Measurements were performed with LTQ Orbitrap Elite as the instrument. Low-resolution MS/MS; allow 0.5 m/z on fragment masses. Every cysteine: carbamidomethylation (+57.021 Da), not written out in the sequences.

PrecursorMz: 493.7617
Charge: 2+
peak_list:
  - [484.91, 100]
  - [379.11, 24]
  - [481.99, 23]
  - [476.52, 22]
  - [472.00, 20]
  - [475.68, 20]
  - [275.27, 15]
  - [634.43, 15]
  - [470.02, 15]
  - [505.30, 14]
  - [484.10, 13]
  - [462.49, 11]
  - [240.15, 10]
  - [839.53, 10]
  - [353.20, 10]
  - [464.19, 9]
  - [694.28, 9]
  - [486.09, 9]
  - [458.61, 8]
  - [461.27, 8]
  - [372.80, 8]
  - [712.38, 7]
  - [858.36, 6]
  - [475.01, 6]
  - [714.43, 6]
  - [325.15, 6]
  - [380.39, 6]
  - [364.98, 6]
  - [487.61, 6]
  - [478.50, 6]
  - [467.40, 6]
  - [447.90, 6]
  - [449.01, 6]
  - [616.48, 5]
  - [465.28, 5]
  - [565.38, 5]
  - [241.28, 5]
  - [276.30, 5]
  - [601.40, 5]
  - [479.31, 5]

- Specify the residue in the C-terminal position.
  Residue: lysine (K).

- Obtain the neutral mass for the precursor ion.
  Applying (m/z − 1.00728) × 2 yields 985.509 Da.

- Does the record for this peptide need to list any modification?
  Yes, the following: ammonia loss on the N-terminus.

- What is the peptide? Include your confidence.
  [Ammonia-loss]-QQLETEKK (confident)

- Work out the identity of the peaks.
  prec-H2O^2 484.91 | y2 275.27 | y5 634.43 | y4 505.30 | b2 240.15 | b3 353.20 | b4-H2O 464.19 | b6-H2O 694.28 | b6 712.38 | a3 325.15 | y5-H2O 616.48 | b5-H2O 565.38

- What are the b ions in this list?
  b2, b3 and b6.

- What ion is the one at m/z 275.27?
  The annotation at m/z 275.27 is y2, which stands for the last 2 residues (KK), charge 1+.

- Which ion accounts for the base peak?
  m/z 484.91 is prec-H2O^2: the whole peptide after loss of water.